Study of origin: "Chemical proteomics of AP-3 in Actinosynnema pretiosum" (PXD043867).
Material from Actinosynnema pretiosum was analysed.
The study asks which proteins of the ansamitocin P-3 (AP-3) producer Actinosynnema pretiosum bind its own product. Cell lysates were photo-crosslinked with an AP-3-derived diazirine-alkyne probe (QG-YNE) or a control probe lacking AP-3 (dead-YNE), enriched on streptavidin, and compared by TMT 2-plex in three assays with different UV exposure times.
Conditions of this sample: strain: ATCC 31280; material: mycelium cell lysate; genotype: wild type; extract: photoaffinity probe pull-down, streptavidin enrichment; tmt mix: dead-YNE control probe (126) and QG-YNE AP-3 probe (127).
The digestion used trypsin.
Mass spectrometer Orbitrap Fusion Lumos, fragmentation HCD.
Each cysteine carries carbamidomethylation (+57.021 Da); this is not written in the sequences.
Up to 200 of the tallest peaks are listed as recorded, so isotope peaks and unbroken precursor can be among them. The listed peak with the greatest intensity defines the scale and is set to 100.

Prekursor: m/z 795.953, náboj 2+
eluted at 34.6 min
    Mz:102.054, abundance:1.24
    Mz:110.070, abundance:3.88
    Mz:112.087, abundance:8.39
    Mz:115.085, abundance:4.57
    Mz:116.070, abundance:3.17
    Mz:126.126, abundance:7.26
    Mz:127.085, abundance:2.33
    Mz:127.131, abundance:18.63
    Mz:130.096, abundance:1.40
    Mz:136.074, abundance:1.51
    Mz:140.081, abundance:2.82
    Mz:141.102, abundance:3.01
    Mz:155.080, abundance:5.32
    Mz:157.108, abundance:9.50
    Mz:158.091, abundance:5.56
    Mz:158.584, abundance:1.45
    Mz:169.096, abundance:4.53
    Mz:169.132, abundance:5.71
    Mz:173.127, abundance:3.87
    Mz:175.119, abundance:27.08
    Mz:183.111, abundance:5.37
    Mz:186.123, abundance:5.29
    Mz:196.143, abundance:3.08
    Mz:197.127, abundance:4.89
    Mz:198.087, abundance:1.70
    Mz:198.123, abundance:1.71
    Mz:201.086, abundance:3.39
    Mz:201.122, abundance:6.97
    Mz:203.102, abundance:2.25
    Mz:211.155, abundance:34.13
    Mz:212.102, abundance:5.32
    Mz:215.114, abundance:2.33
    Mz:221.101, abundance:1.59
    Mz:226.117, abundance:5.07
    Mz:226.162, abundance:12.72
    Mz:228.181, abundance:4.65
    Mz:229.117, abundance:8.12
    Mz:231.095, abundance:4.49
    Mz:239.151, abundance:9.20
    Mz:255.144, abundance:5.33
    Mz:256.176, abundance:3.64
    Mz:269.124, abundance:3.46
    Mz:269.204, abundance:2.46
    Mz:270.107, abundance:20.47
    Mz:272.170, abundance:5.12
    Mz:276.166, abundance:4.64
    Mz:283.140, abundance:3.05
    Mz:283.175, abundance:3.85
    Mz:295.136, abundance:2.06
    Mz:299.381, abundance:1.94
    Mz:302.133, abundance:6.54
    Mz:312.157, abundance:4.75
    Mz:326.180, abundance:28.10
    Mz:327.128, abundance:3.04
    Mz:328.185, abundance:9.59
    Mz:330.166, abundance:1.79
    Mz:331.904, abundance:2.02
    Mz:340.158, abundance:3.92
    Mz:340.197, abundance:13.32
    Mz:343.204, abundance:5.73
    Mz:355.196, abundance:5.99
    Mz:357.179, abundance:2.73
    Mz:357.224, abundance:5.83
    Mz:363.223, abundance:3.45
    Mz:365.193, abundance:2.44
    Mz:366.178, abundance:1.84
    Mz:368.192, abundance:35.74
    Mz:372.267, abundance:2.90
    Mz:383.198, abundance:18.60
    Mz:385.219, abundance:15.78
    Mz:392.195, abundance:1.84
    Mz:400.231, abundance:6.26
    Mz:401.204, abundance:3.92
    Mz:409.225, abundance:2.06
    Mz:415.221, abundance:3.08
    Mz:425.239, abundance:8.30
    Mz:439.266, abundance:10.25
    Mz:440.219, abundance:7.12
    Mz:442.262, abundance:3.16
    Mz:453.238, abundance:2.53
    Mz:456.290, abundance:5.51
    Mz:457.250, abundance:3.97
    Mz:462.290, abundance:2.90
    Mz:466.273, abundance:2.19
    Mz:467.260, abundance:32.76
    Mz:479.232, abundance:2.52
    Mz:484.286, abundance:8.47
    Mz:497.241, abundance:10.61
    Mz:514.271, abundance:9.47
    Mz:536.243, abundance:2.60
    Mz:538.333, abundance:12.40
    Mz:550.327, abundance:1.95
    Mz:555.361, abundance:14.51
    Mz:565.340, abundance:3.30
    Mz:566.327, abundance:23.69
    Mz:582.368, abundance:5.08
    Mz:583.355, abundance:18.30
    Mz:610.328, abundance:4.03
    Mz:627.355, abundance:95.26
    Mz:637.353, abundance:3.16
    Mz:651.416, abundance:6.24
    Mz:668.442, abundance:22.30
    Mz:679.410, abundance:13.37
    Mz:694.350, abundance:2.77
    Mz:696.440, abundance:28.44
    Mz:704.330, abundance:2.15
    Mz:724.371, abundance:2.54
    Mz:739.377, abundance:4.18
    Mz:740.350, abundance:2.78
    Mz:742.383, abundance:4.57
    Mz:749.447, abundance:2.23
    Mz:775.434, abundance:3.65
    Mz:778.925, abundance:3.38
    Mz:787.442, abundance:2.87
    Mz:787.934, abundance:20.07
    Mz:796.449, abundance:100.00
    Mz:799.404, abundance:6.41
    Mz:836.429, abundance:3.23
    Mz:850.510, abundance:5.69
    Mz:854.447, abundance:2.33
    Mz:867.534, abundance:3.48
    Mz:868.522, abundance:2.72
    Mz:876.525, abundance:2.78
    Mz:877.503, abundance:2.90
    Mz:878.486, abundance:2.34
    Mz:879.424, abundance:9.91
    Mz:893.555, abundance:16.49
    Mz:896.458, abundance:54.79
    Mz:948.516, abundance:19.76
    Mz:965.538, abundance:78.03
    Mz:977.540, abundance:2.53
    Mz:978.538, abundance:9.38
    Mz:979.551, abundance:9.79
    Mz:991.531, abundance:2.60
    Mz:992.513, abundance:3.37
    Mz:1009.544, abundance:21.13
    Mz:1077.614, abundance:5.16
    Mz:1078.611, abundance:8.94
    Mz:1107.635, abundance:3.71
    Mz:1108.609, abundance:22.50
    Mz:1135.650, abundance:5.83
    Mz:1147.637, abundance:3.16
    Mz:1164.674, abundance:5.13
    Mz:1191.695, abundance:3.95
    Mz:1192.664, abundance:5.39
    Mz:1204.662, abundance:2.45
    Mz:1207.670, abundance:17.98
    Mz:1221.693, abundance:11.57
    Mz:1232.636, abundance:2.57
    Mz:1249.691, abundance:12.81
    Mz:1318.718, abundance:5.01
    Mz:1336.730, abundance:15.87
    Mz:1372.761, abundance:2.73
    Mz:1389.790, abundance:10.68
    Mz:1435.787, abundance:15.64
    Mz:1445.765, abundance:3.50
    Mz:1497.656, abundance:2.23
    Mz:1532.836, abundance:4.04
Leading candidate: VTEALVTQLVQHPR
ID confidence: probable, 90%
Next best: n/a
Mods: none; Intensity explained: 10%; Backbone bonds with an ion: 10 of 13; Measured neutral mass: 1589.891 Da; Residues whose order the peaks leave open: V1-T2, L9-Q11
Peak labels: 102.054 [imm. E], 110.070 [imm. H], 112.087 [imm. R-NH3], 157.108 [y1-H2O], 158.091 [y1-NH3], 173.127 [a2], 175.119 [y1], 183.111 [b2-H2O], 201.122 [b2], 255.144 [y2-NH3], 272.170 [y2], 312.157 [b3-H2O], 330.166 [b3], 383.198 [b4-H2O], 392.195 [y3-NH3], 401.204 [b4], 409.225 [y3], 749.447 [y6], 787.442 [precursor-NH3 2+], 877.503 [y7], 978.538 [y8], 1077.614 [y9], 1164.674 [b11-H2O], 1372.761 [y12-H2O]